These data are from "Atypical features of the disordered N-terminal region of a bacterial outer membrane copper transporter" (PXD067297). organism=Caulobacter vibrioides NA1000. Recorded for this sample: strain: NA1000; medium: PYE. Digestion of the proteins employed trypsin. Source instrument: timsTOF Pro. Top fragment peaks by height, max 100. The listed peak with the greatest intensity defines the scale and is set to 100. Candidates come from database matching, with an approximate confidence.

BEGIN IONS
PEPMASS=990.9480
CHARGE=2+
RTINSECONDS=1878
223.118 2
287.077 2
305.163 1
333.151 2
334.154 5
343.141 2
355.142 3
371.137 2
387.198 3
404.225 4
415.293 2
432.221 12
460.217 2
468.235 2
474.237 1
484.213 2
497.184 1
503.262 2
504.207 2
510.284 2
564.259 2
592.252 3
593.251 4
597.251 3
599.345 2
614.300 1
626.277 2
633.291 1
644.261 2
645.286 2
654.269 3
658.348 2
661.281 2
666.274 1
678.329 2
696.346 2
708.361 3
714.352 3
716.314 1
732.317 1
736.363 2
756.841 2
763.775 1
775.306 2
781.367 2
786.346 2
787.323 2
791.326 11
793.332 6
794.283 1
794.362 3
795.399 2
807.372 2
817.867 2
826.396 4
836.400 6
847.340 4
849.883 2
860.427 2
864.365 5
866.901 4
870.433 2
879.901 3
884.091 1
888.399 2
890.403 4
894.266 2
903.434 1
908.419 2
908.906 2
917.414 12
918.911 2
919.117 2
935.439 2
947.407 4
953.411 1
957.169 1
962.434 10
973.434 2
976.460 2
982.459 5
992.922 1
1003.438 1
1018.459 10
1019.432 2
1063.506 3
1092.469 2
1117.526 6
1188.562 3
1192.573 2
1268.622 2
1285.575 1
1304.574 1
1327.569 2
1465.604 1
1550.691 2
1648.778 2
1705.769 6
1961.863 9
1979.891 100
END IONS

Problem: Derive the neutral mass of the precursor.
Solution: It comes to 1979.881 Da, via (m/z − 1.00728) × 2.

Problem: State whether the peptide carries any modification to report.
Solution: Yes, record carbamidomethylation on C5.

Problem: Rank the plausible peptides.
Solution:
  GFQVC(+57.02)SNAVQVHGGSGFTE, probability 0.99

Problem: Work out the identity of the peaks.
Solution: [(597.251, "y6+"), (654.269, "y7+"), (791.326, "y8+"), (890.403, "y9+"), (1018.459, "y10+"), (1117.526, "y11+"), (1188.562, "y12+"), (962.434, "y18++"), (333.151, "b3+"), (432.221, "b4+"), (592.252, "b5+"), (793.332, "b7+"), (864.365, "b8+"), (866.901, "b17++"), (917.414, "b18++"), (1285.575, "y13-NH3+"), (879.901, "y17-H2O++"), (661.281, "b6-H2O+"), (775.306, "b7-H2O+"), (847.340, "b8-NH3+"), (908.419, "b18-H2O++"), (908.906, "b18-NH3++"), (305.163, "a3+"), (404.225, "a4+"), (564.259, "a5+")]

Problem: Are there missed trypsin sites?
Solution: The peptide contains none.